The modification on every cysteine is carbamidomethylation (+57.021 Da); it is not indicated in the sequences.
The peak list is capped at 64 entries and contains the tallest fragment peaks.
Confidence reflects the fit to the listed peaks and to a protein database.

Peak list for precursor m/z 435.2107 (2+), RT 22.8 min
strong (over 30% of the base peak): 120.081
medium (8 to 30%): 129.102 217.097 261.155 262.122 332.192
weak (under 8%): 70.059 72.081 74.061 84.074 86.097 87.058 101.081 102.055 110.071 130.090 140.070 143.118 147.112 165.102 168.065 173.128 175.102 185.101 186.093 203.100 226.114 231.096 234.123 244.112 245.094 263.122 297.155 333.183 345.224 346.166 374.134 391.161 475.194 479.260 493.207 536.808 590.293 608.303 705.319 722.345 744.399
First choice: FNEFANK (very strong, 99%)
PTMs: none
Calculated mass: 868.4079 Da
Precursor mass error: -1.2 ppm
Explained intensity: 67%
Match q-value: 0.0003
Peak assignments:
imm(E) 102.06
imm(F) 120.08
y1-H2O 129.10
y1 147.11
a2 234.12
b2-NH3 245.09
y2 261.16
b2 262.12
y3 332.19
b3-NH3 374.13
b3 391.16
y4 479.26
y5-H2O 590.29
y5 608.30
y6-NH3 705.32
y6 722.35

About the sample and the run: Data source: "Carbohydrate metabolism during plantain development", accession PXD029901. The sample originates from Musa AAB Group. The sample: material: fruit pulp; extract: phenol extraction, ammonium acetate precipitation, tryptic digest. Digestion protease: trypsin. Spectrometer: Q Exactive.